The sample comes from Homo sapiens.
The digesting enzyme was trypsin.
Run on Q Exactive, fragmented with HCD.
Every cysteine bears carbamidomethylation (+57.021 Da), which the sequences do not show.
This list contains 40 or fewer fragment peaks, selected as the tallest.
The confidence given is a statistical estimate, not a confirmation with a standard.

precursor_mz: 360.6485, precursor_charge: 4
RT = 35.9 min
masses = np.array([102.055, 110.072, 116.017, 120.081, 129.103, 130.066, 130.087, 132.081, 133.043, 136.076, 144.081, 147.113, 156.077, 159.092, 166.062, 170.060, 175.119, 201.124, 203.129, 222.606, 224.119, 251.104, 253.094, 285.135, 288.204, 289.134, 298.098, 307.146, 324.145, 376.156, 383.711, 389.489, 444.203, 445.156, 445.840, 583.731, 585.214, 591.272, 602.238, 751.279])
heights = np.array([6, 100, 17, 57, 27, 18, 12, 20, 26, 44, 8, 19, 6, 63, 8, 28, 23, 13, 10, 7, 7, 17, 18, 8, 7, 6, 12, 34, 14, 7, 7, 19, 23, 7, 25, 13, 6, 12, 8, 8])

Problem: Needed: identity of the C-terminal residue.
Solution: K, lysine.

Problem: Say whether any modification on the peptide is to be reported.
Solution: The answer is no.

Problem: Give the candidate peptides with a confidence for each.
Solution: SWHDYCFHCK (firm)

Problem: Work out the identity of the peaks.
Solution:
147.113,y1
307.146,y2
444.203,y3
222.606,y3^2
591.272,y4
376.156,y5^2
251.104,y5^3
583.731,y8^2
389.489,y8^3
129.103,y1-18
130.087,y1-17
289.134,y2-18
253.094,internal HD
285.135,internal FH
298.098,internal HC
324.145,internal WH
602.238,internal WHDY
110.072,imm H
120.081,imm F
133.043,imm C(cam)
136.076,imm Y
159.092,imm W

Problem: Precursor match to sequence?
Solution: Calculated m/z 360.6459 implies an error of +7.1 ppm.

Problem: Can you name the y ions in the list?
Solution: y1, y2, y3, y4, y5 and y8.